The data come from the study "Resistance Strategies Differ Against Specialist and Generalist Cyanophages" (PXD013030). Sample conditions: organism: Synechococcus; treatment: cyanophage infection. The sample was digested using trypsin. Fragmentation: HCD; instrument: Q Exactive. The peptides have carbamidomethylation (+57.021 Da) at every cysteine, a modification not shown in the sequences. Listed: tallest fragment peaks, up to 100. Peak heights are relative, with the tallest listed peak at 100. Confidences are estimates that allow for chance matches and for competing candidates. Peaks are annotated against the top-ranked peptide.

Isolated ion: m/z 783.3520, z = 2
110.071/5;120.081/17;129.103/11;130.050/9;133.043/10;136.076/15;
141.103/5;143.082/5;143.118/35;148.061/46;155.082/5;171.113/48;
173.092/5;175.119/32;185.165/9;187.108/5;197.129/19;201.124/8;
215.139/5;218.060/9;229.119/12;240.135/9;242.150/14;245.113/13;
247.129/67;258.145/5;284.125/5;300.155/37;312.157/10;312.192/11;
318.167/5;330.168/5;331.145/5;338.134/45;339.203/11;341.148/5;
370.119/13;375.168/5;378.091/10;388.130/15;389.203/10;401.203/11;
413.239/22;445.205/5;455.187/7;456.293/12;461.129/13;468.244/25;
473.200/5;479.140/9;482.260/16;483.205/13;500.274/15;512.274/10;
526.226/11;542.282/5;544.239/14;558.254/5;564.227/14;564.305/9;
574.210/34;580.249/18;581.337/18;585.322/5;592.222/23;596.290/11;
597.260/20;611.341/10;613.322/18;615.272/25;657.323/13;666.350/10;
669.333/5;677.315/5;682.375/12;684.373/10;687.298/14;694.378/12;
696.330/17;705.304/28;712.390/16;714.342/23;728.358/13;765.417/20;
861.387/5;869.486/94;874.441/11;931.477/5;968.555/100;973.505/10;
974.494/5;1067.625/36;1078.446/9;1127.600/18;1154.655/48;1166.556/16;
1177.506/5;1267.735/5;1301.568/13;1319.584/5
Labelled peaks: y1-H2O at 130.050, immonium C(cam) at 133.043, y1 at 148.061, b2 at 218.060, y2-H2O at 229.119, int(SVA-H2O) at 240.135, int(VAA) at 242.150, y2 at 247.129, int(SVA) at 258.145, y3-H2O at 300.155, y3 at 318.167, int(CTI) at 375.168, b3 at 378.091, y4 at 389.203, b4-H2O at 461.129, b4 at 479.140, a5 at 564.227, b5-H2O at 574.210, b5 at 592.222, a6 at 677.315, b6-H2O at 687.298, b6 at 705.304, y10 at 861.387, y11 at 974.494, b11 at 1078.446, b12 at 1177.506, b14-H2O at 1301.568, b14 at 1319.584
First choice: GCCTIIGGGDSVAAVE (confidence 0.99)
Modifications: only the fixed ones
Formula: C62H104N18O25S2
Calculated monoisotopic mass: 1564.6861 Da
Mass error: +2.1 ppm
Explained intensity: 27%
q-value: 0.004
Measured neutral mass: 1564.689 Da
Peptide ends: one end was not made by the enzyme
Order taken from the database: G1-C2, G7-S11